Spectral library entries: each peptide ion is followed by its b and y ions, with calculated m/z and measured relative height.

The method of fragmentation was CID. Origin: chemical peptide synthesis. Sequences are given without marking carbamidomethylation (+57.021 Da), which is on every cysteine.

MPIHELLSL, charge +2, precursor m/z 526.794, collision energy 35
219.134 = 477 [y_2]
229.101 = 28 [b_2]
240.125 = 2 [b_4^2+]
332.218 = 61 [y_3]
342.185 = 45 [b_3]
356.205 = 13 [y_6^2+]
361.189 = 28 [b_6^2+]
417.731 = 115 [b_7^2+]
445.302 = 35 [y_4]
461.247 = 619 [b_8^2+]
461.274 = 619 [y_8^2+]
479.243 = 51 [b_4]
574.345 = 16 [y_5]
608.286 = 53 [b_5]
711.404 = 27 [y_6]
721.370 = 188 [b_6]
824.488 = 23 [y_7]
834.454 = 1000 [b_7]
921.486 = 280 [b_8]
921.540 = 280 [y_8]

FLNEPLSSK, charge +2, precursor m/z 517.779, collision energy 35
147.113 = 2 [y_1]
234.145 = 66 [y_2]
261.160 = 250 [b_2]
266.160 = 1 [y_5^2+]
321.177 = 57 [y_3]
375.203 = 65 [b_3]
387.703 = 23 [y_7^2+]
434.261 = 8 [y_4]
444.245 = 42 [y_8^2+]
504.245 = 106 [b_4]
531.314 = 253 [y_5]
601.298 = 6 [b_5]
660.356 = 135 [y_6]
714.382 = 28 [b_6]
774.399 = 1000 [y_7]
801.414 = 20 [b_7]
887.483 = 39 [y_8]
888.446 = 28 [b_8]

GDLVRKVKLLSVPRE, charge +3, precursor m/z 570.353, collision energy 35
173.056 = 6 [b_2]
201.111 = 14 [y_3^2+]
250.645 = 1 [y_4^2+]
271.158 = 4 [b_5^2+]
286.140 = 52 [b_3]
294.161 = 1 [y_5^2+]
304.162 = 9 [y_2]
335.206 = 6 [b_6^2+]
350.703 = 6 [y_6^2+]
385.208 = 104 [b_4]
401.214 = 275 [y_3]
407.245 = 11 [y_7^2+]
448.787 = 728 [b_8^2+]
471.293 = 127 [y_8^2+]
500.283 = 181 [y_4]
505.329 = 284 [b_9^2+]
541.309 = 208 [b_5]
561.872 = 282 [b_10^2+]
584.874 = 33 [y_10^2+]
587.315 = 1000 [y_5]
605.388 = 198 [b_11^2+]
654.922 = 226 [b_12^2+]
662.925 = 38 [y_11^2+]
669.404 = 130 [b_6]
700.399 = 966 [y_6]
703.448 = 41 [b_13^2+]
712.459 = 111 [y_12^2+]
768.473 = 244 [b_7]
813.483 = 583 [y_7]
826.515 = 11 [y_14^2+]
896.568 = 92 [b_8]
941.578 = 63 [y_8]
1009.652 = 19 [b_9]
1040.646 = 6 [y_9]
1122.736 = 4 [b_10]
1168.741 = 1 [y_10]

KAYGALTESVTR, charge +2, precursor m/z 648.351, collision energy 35
200.139 = 51 [b_2]
276.167 = 33 [y_2]
353.200 = 3 [b_7^2+]
363.203 = 100 [b_3]
375.235 = 52 [y_3]
403.224 = 26 [y_7^2+]
420.224 = 55 [b_4]
461.237 = 4 [b_9^2+]
462.267 = 335 [y_4]
467.254 = 4 [y_9^2+]
491.261 = 183 [b_5]
548.785 = 28 [y_10^2+]
561.295 = 13 [b_11^2+]
584.304 = 38 [y_11^2+]
591.310 = 234 [y_5]
604.345 = 247 [b_6]
692.357 = 709 [y_6]
705.393 = 82 [b_7]
805.441 = 661 [y_7]
834.436 = 135 [b_8]
876.479 = 302 [y_8]
921.468 = 27 [b_9]
933.500 = 800 [y_9]
1020.536 = 52 [b_10]
1096.563 = 1000 [y_10]
1121.584 = 53 [b_11]
1167.600 = 753 [y_11]

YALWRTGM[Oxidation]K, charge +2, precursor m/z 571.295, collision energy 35
235.108 = 315 [b_2]
294.148 = 37 [y_2]
345.690 = 17 [b_5^2+]
348.192 = 120 [b_3]
351.170 = 35 [y_3]
396.214 = 4 [b_6^2+]
397.703 = 100 [y_6^2+]
452.217 = 182 [y_4]
454.245 = 1000 [y_7^2+]
489.763 = 481 [y_8^2+]
498.242 = 67 [b_8^2+]
534.271 = 133 [b_4]
608.318 = 286 [y_5]
690.372 = 237 [b_5]
791.420 = 74 [b_6]
794.398 = 607 [y_6]
848.441 = 78 [b_7]
907.482 = 396 [y_7]
978.519 = 58 [y_8]
995.477 = 233 [b_8]

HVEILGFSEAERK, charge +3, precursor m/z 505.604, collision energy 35
147.113 = 15 [y_1]
152.111 = 3 [y_2^2+]
237.135 = 204 [b_2]
240.134 = 11 [b_4^2+]
252.150 = 41 [y_4^2+]
296.676 = 38 [b_5^2+]
303.214 = 209 [y_2]
316.672 = 54 [y_5^2+]
325.187 = 34 [b_6^2+]
360.188 = 285 [y_6^2+]
366.177 = 45 [b_3]
398.721 = 57 [b_7^2+]
432.257 = 130 [y_3]
433.722 = 168 [y_7^2+]
442.237 = 99 [b_8^2+]
462.233 = 222 [y_8^2+]
479.261 = 253 [b_4]
503.294 = 2 [y_4]
518.775 = 59 [y_9^2+]
575.317 = 103 [y_10^2+]
592.345 = 249 [b_5]
606.798 = 44 [b_11^2+]
632.336 = 217 [y_5]
639.838 = 1000 [y_11^2+]
649.367 = 481 [b_6]
684.849 = 159 [b_12^2+]
689.372 = 499 [y_12^2+]
719.368 = 326 [y_6]
796.435 = 206 [b_7]
866.437 = 49 [y_7]
883.467 = 71 [b_8]
923.458 = 53 [y_8]
1012.510 = 21 [b_9]
1036.542 = 12 [y_9]
1083.547 = 8 [b_10]
1212.589 = 1 [b_11]

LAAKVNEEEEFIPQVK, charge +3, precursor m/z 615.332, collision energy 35
185.128 = 11 [b_2]
236.150 = 6 [y_4^2+]
242.168 = 2 [b_5^2+]
246.181 = 9 [y_2]
256.166 = 9 [b_3]
292.692 = 3 [y_5^2+]
299.190 = 3 [b_6^2+]
363.711 = 2 [b_7^2+]
366.226 = 22 [y_6^2+]
374.240 = 10 [y_3]
384.261 = 20 [b_4]
428.232 = 60 [b_8^2+]
430.747 = 25 [y_7^2+]
471.293 = 1000 [y_4]
483.329 = 37 [b_5]
492.753 = 167 [b_9^2+]
495.269 = 30 [y_8^2+]
557.275 = 492 [b_10^2+]
559.790 = 23 [y_9^2+]
584.377 = 268 [y_5]
597.372 = 62 [b_6]
624.311 = 4 [y_10^2+]
630.809 = 495 [b_11^2+]
681.333 = 9 [y_11^2+]
687.351 = 559 [b_12^2+]
726.414 = 49 [b_7]
731.445 = 348 [y_6]
735.877 = 12 [b_13^2+]
794.914 = 8 [y_13^2+]
799.907 = 13 [b_14^2+]
830.433 = 171 [y_14^2+]
849.441 = 186 [b_15^2+]
855.457 = 85 [b_8]
860.488 = 123 [y_7]
865.952 = 26 [y_15^2+]
984.500 = 66 [b_9]
989.530 = 43 [y_8]
1113.542 = 55 [b_10]
1118.573 = 6 [y_9]
1247.615 = 1 [y_10]
1260.611 = 59 [b_11]
1373.695 = 15 [b_12]

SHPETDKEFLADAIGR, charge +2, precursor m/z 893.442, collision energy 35
322.151 = 2 [b_3]
345.224 = 6 [y_3]
416.262 = 70 [y_4]
451.194 = 8 [b_4]
496.264 = 18 [y_9^2+]
531.289 = 32 [y_5]
536.241 = 10 [b_9^2+]
552.241 = 25 [b_5]
560.311 = 14 [y_10^2+]
602.326 = 41 [y_6]
617.825 = 26 [y_11^2+]
628.301 = 57 [b_11^2+]
667.268 = 40 [b_6]
668.349 = 40 [y_12^2+]
685.815 = 22 [b_12^2+]
715.410 = 107 [y_7]
721.333 = 24 [b_13^2+]
777.875 = 24 [b_14^2+]
781.396 = 1000 [y_14^2+]
795.363 = 38 [b_7]
806.386 = 14 [b_15^2+]
862.478 = 254 [y_8]
924.406 = 13 [b_8]
991.521 = 90 [y_9]
1071.474 = 23 [b_9]
1119.616 = 113 [y_10]
1184.558 = 35 [b_10]
1234.643 = 60 [y_11]
1255.595 = 23 [b_11]
1335.690 = 48 [y_12]
1370.622 = 74 [b_12]
1441.659 = 8 [b_13]
1464.733 = 14 [y_13]
1554.743 = 9 [b_14]
1561.786 = 174 [y_14]
1611.765 = 8 [b_15]

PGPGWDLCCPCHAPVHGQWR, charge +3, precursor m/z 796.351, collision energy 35
245.132 = 6 [y_3^2+]
309.156 = 15 [b_4]
342.172 = 69 [y_5^2+]
361.198 = 24 [y_2]
440.233 = 115 [y_7^2+]
475.751 = 84 [y_8^2+]
489.257 = 26 [y_3]
495.235 = 140 [b_5]
544.281 = 117 [y_9^2+]
546.278 = 142 [y_4]
610.262 = 167 [b_6]
624.296 = 72 [y_10^2+]
672.823 = 236 [y_11^2+]
683.337 = 475 [y_5]
719.279 = 296 [b_12^2+]
723.346 = 201 [b_7]
752.838 = 302 [y_12^2+]
754.797 = 331 [b_13^2+]
782.406 = 188 [y_6]
803.323 = 8 [b_14^2+]
832.853 = 104 [y_13^2+]
852.858 = 155 [b_15^2+]
879.458 = 1000 [y_7]
883.377 = 67 [b_8]
889.395 = 542 [y_14^2+]
946.909 = 431 [y_15^2+]
950.495 = 223 [y_8]
1039.948 = 179 [y_16^2+]
1043.407 = 161 [b_9]
1068.459 = 183 [y_17^2+]
1087.554 = 122 [y_9]
1106.967 = 78 [b_19^2+]
1140.460 = 42 [b_10]
1247.585 = 27 [y_10]
1300.491 = 84 [b_11]
1344.638 = 31 [y_11]
1437.550 = 24 [b_12]
1508.587 = 21 [b_13]
1704.708 = 2 [b_15]

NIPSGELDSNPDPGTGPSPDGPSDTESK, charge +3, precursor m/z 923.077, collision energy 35
290.135 = 4 [y_5^2+]
325.187 = 30 [b_3]
363.187 = 20 [y_3]
382.177 = 13 [y_7^2+]
410.688 = 5 [y_8^2+]
412.219 = 33 [b_4]
464.235 = 54 [y_4]
468.201 = 20 [y_9^2+]
469.241 = 13 [b_5]
516.728 = 157 [y_10^2+]
560.244 = 47 [y_11^2+]
579.262 = 50 [y_5]
598.283 = 82 [b_6]
608.770 = 156 [y_12^2+]
637.281 = 286 [y_13^2+]
666.294 = 62 [y_6]
687.805 = 166 [y_14^2+]
711.367 = 100 [b_7]
716.315 = 167 [y_15^2+]
763.347 = 105 [y_7]
764.842 = 1000 [y_16^2+]
820.368 = 169 [y_8]
826.394 = 183 [b_8]
870.882 = 885 [y_18^2+]
935.395 = 13 [y_9]
971.419 = 168 [y_20^2+]
1027.469 = 388 [b_10]
1028.932 = 275 [y_21^2+]
1032.448 = 260 [y_10]
1085.475 = 98 [y_22^2+]
1119.480 = 58 [y_11]
1124.522 = 56 [b_11]
1149.996 = 83 [y_23^2+]
1178.507 = 73 [y_24^2+]
1216.533 = 130 [y_12]
1222.023 = 79 [y_25^2+]
1239.549 = 411 [b_12]
1270.549 = 420 [y_26^2+]
1273.554 = 98 [y_13]
1336.602 = 23 [b_13]
1393.623 = 46 [b_14]
1431.623 = 42 [y_15]
1494.671 = 129 [b_15]
1528.676 = 49 [y_16]
1551.692 = 74 [b_16]
1648.745 = 5 [b_17]
1735.777 = 67 [b_18]
1832.830 = 10 [b_19]

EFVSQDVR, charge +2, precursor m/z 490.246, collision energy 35
175.119 = 184 [y_1]
259.140 = 36 [y_4^2+]
274.187 = 187 [y_2]
277.118 = 74 [b_2]
302.656 = 25 [y_5^2+]
352.190 = 240 [y_6^2+]
376.187 = 67 [b_3]
389.214 = 465 [y_3]
425.725 = 8 [y_7^2+]
463.219 = 53 [b_4]
517.273 = 234 [y_4]
591.277 = 11 [b_5]
604.305 = 1000 [y_5]
703.373 = 204 [y_6]
706.304 = 89 [b_6]
805.373 = 17 [b_7]
850.442 = 2 [y_7]

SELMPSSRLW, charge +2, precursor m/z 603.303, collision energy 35
205.097 = 36 [y_1]
217.082 = 83 [b_2]
318.181 = 16 [y_2]
330.166 = 379 [b_3]
373.203 = 62 [y_6^2+]
438.723 = 36 [y_7^2+]
444.716 = 10 [b_8^2+]
461.206 = 278 [b_4]
474.282 = 17 [y_3]
495.265 = 55 [y_8^2+]
501.258 = 31 [b_9^2+]
558.259 = 13 [b_5]
559.787 = 8 [y_9^2+]
561.314 = 13 [y_4]
645.291 = 4 [b_6]
648.346 = 18 [y_5]
732.323 = 7 [b_7]
745.399 = 1000 [y_6]
876.440 = 111 [y_7]
888.424 = 24 [b_8]
989.524 = 45 [y_8]
1001.508 = 117 [b_9]
1118.566 = 1 [y_9]